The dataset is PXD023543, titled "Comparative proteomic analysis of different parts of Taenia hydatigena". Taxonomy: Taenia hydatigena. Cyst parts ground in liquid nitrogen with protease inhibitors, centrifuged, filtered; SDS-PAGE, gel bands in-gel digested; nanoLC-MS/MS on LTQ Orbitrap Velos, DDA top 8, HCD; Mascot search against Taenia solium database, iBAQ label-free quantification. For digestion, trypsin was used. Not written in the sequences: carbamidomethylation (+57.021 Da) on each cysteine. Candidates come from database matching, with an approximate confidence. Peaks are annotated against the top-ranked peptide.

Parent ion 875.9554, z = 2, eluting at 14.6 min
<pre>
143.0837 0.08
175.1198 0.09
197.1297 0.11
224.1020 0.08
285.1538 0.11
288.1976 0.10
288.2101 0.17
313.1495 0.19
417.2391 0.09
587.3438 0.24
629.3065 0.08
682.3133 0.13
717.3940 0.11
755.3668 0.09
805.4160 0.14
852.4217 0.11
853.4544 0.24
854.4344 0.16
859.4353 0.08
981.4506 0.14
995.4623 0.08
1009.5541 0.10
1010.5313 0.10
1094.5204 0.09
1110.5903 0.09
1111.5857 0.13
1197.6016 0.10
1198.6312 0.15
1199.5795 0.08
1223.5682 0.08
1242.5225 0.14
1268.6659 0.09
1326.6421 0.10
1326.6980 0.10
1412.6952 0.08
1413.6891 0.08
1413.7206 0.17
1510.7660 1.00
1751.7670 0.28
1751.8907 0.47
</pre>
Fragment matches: 175.1198 y1 +R, 288.1976 y2 +L, 417.2391 y3 +E, 587.3438 y5 +AV, 853.4544 y7 +HE, 1009.5541 y9 +GV, 1110.5903 y10 +T, 1197.6016 y11 +S, 1268.6659 y12 +A, 1412.6952 y14 +SG, 143.0837 b2 +AA, 313.1495 int. PSGA, 1413.6891 y14 iso1
ID: AAVPSGASTGVHEAVELR, very strong, 99%
Modified residues: none
Calculated mass: 1749.9010 Da
Explained intensity: 26%
Backbone bonds with an ion: 11 of 17
Precursor neutral mass: 1749.896 Da
Stretches of unproven order: V3-P4, S5-G6, G10-V11, H12-E13, A14-V15